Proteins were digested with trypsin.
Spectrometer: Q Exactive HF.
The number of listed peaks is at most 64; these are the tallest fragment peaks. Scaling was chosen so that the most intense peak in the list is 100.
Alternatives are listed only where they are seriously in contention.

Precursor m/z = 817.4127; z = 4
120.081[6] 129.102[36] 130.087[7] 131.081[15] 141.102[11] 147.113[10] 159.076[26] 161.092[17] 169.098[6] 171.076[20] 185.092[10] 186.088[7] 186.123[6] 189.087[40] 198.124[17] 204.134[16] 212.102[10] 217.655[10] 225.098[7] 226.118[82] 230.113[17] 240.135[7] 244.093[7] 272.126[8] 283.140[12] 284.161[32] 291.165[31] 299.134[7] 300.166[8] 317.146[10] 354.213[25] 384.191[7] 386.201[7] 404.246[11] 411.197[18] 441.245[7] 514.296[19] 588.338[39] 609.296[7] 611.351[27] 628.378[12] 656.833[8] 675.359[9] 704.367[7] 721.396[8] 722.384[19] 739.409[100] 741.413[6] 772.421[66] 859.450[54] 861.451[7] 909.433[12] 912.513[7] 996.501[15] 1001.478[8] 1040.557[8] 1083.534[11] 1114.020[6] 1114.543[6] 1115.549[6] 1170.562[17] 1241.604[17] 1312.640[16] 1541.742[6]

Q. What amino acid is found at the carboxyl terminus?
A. K = lysine.

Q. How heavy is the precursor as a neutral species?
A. Computed: 3265.622 Da. Method: (m/z − 1.00728) × 4.

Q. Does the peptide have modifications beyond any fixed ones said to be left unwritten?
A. No modifications to list.

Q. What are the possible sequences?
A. TSIPQKSGLQPQGQSTSTQAASSHSPSPSLSGK
Posterior probability: 0.99

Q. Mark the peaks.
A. 226.118 [internal PQ]; 772.421 [y8]; 859.450 [y9]; 189.087 [b2]; 588.338 [y6]; 129.102 [y1-H2O]; 284.161 [b3-H2O]; 291.165 [y3]; 611.351 [internal PQKSGL]; 159.076 [internal AS]; 354.213 [internal PQK]; 171.076 [b2-H2O]; 411.197 [internal QPQG]; 198.124 [internal PQ-CO]; 1170.562 [y12]; 1241.604 [y13]; 230.113 [internal TQ]; 161.092 [a2]; 1312.640 [y14]; 204.134 [y2]; 131.081 [internal AS-CO]; 996.501 [y10]; 283.140 [internal PQG]; 404.246 [y4]; 1083.534 [y11]; 185.092 [internal SP]; 212.102 [internal TQ-H2O]; 147.113 [y1]; 317.146 [internal QST]; 675.359 [y7]; 1040.557 [b10]; 1001.478 [y21(2+)]; 656.833 [y14(2+)]; 186.088 [internal QG]; 299.134 [internal QST-H2O]; 441.245 [internal PQKS]; 225.098 [internal SH]; 130.087 [y1-NH3]; 386.201 [internal SGLQ]; 912.513 [b9]; 1541.742 [y16]; 186.123 [y2-H2O]; 1114.020 [y23(2+)]

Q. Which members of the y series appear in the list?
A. y1, y2, y3, y4, y6, y7, y8, y9, y10, y11, y12, y13, y14, y16, y21 and y23.